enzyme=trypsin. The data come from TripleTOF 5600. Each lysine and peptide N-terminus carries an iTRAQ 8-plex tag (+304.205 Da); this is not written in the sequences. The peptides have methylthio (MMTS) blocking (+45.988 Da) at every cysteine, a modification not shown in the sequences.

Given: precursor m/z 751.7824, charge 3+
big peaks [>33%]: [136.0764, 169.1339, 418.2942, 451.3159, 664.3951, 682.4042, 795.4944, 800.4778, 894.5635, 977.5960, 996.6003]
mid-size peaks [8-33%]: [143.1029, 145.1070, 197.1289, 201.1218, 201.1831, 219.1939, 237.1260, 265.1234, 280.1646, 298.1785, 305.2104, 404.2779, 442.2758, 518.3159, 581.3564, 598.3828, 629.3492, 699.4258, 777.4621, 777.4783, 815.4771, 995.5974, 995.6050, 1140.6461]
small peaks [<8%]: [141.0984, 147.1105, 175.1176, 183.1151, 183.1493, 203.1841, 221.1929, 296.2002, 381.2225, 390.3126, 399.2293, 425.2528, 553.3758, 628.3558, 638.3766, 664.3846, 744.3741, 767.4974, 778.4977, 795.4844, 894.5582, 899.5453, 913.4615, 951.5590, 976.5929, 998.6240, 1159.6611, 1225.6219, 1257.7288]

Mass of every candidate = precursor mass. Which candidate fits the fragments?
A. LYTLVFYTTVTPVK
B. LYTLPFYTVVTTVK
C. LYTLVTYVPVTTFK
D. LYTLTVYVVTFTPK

(C)

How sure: 0.99
Annotated peaks: [(136.0764, "Y immonium"), (169.1339, "int VP-CO"), (197.1289, "int VP"), (201.1218, "int VT"), (305.2104, "tag ion"), (418.2942, "b1"), (451.3159, "y1"), (581.3564, "b2"), (598.3828, "y2"), (664.3951, "b3-H2O"), (682.4042, "b3"), (699.4258, "y3"), (767.4974, "a4"), (777.4621, "y11-H2O++"), (777.4783, "b4-H2O"), (795.4944, "b4"), (800.4778, "y4"), (894.5582, "b5"), (899.5453, "y5"), (977.5960, "b6-H2O"), (995.6050, "b6"), (996.6003, "y6"), (1140.6461, "b7-H2O"), (1257.7288, "b8")]